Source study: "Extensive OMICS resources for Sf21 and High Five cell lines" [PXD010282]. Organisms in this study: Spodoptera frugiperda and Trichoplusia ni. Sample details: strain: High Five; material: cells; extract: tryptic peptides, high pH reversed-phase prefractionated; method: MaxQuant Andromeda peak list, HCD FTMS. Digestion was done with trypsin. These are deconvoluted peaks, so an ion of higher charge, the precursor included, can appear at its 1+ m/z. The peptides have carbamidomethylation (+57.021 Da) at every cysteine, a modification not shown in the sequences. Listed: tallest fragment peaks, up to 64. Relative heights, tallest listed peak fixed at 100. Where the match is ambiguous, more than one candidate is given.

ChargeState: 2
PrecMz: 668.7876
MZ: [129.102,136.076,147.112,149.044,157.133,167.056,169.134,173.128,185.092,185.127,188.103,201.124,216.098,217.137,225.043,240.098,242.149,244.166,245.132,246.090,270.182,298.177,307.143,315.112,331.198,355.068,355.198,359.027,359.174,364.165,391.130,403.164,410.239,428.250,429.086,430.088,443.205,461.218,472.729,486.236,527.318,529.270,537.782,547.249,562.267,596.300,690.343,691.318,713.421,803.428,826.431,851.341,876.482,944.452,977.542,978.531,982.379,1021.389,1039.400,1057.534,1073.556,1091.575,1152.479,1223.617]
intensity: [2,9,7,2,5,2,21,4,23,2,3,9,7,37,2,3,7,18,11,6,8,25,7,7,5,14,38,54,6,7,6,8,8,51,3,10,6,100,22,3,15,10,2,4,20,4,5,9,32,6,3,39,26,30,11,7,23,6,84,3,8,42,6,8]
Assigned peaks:
- y1 +K, 147.112
- y2 +C, 307.143
- y3 +G, 364.165
- y4 +P, 461.218
- y5 +T, 562.267
- y7 +CE, 851.341
- y8 +M, 982.379
- y9 +G, 1039.400
- y10 +L, 1152.479
- b2 +[Acetyl]-AA, 185.092
- b3 +L, 298.177
- b4 +G, 355.198
- b5 +M, 486.236
- y1-H2O, 129.102
- y4-H2O, 443.205
- y9-H2O, 1021.389
- a3, 270.182
- int AL-CO, 157.133
- int AL, 185.127
- int ALG, 242.149
- int PGC, 315.112
- int CET, 391.130
Call: [Acetyl]-AALGMCETPGCK (60%); [Acetyl]-AAIGMCETPGCK (40%)
The I/L forms fit the peaks equally well.
Measured neutral mass: 1335.561 Da